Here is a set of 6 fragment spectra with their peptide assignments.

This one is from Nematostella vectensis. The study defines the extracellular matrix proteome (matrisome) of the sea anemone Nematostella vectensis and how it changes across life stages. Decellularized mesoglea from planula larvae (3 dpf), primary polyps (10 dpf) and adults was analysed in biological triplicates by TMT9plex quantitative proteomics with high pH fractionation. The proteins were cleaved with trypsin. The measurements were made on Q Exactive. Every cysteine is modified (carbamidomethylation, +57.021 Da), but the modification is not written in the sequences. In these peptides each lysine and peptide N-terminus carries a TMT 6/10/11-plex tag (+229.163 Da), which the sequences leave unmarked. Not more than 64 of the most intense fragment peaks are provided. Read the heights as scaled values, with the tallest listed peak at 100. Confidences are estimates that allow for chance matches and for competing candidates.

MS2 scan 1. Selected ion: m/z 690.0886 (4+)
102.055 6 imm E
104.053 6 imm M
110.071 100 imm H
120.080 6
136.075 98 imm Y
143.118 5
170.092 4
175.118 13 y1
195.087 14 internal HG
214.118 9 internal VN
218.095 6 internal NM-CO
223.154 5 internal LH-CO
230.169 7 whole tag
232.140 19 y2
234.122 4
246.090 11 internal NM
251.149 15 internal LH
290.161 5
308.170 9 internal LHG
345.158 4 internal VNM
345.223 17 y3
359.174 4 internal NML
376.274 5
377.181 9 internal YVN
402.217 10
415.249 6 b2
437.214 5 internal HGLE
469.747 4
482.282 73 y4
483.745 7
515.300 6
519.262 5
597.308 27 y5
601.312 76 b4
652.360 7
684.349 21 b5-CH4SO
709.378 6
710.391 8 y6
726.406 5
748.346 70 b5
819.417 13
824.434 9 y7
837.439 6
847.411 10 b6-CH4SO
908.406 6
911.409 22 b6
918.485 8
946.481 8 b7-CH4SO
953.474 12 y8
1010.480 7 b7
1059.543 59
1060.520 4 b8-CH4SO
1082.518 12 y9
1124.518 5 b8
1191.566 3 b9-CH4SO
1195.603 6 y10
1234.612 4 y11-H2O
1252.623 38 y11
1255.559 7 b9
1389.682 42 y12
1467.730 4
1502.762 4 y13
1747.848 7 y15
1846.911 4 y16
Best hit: ANDAM(+15.99)YVNMLHGLEENLDHLGR
Estimated confidence: 99%
Theoretical neutral mass: 2756.3213 Da | Share of listed intensity explained: 83% | Bonds covered: 19 of 21 | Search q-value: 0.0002 | Protein's organism: Nematostella vectensis | Order not shown by the fragments: A1-N2, D3-A4

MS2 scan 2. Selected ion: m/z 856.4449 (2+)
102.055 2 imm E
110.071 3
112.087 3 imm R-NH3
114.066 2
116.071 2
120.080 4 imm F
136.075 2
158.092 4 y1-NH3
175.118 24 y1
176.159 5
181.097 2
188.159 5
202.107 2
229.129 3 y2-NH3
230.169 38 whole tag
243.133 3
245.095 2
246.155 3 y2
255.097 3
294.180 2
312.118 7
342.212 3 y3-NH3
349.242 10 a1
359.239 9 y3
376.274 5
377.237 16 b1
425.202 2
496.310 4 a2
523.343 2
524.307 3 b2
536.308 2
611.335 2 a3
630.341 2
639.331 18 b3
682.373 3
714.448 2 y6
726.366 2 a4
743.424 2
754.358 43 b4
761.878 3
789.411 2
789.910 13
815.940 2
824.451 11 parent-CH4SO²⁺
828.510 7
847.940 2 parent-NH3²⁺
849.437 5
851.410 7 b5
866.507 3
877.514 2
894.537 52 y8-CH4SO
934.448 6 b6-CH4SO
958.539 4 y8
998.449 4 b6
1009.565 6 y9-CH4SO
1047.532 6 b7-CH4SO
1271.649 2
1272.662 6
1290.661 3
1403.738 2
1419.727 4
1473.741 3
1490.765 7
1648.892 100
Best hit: FFDDPM(+15.99)LLELAR
Estimated confidence: 90%
Theoretical neutral mass: 1710.8854 Da | Share of listed intensity explained: 57% | Bonds covered: 9 of 11 | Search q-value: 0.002 | Protein's organism: Nematostella vectensis | Order not shown by the fragments: L7-E9

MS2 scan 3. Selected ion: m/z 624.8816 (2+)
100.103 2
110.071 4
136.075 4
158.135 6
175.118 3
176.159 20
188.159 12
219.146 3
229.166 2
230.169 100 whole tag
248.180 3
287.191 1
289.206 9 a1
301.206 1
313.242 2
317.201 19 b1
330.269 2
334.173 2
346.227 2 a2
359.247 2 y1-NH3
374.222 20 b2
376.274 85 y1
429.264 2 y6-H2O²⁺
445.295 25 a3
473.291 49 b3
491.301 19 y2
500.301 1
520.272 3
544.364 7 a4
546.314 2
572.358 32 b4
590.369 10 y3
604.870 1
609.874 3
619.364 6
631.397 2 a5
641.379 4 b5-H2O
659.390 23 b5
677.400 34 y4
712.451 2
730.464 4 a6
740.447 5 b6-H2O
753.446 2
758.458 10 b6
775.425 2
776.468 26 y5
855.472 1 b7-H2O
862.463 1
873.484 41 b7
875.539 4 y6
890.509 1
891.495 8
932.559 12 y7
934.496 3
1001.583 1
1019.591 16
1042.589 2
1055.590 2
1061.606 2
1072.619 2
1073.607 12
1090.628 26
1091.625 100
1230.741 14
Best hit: SGVVSVDK
Estimated confidence: 99%
Theoretical neutral mass: 1247.7491 Da | Share of listed intensity explained: 66% | Bonds covered: 7 of 7 | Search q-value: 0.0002 | Protein's organism: Nematostella vectensis | Order not shown by the fragments: none

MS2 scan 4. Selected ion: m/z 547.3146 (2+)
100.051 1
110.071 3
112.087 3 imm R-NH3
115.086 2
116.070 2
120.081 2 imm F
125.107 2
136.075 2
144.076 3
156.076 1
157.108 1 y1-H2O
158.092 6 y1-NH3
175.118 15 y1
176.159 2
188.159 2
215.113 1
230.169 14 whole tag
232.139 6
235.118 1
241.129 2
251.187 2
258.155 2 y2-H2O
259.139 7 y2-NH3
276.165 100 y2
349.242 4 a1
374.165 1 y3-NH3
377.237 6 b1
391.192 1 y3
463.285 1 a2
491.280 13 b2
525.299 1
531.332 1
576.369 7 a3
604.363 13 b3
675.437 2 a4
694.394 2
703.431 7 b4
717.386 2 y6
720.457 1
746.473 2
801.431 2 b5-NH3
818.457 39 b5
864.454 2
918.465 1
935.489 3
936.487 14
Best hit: FNLVDTR
Estimated confidence: 99%
Theoretical neutral mass: 1092.6130 Da | Share of listed intensity explained: 81% | Bonds covered: 6 of 6 | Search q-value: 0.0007 | Protein's organism: Nematostella vectensis | Order not shown by the fragments: none

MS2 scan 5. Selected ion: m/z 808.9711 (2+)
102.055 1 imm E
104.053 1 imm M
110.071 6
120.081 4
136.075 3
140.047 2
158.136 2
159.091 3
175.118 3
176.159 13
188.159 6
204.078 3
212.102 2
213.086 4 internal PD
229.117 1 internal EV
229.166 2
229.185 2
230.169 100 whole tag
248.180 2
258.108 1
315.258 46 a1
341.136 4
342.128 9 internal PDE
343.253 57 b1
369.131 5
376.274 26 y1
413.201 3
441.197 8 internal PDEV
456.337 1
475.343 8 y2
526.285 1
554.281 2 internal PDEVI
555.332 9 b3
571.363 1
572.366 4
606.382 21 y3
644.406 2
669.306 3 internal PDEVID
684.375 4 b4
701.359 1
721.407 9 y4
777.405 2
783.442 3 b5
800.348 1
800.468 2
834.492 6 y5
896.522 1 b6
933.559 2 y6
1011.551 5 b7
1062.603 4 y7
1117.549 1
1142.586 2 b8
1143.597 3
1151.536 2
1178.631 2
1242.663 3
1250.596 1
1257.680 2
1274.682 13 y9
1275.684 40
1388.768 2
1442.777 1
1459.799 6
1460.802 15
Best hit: IPDEVIDMVK
Estimated confidence: 99%
Theoretical neutral mass: 1615.9261 Da | Share of listed intensity explained: 68% | Bonds covered: 8 of 9 | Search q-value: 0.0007 | Protein's organism: Nematostella vectensis | Order not shown by the fragments: P2-D3

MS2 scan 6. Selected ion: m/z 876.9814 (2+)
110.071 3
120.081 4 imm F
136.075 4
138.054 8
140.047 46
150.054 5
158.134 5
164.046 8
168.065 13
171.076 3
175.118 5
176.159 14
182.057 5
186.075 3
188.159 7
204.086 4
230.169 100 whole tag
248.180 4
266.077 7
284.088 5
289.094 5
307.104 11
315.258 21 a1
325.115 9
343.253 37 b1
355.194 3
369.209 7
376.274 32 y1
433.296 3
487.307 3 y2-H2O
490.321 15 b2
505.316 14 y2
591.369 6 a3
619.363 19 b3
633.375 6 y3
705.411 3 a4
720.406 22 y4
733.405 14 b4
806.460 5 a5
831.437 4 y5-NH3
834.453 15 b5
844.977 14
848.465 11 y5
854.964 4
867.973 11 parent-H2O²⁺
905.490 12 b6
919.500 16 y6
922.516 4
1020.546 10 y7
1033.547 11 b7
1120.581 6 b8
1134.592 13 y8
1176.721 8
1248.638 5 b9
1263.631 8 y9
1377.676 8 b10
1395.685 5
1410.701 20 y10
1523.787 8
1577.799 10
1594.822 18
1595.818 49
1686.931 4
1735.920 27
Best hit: LFENTAQSQEK
Estimated confidence: 99%
Theoretical neutral mass: 1751.9460 Da | Share of listed intensity explained: 57% | Bonds covered: 10 of 10 | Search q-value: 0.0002 | Protein's organism: Nematostella vectensis | Order not shown by the fragments: none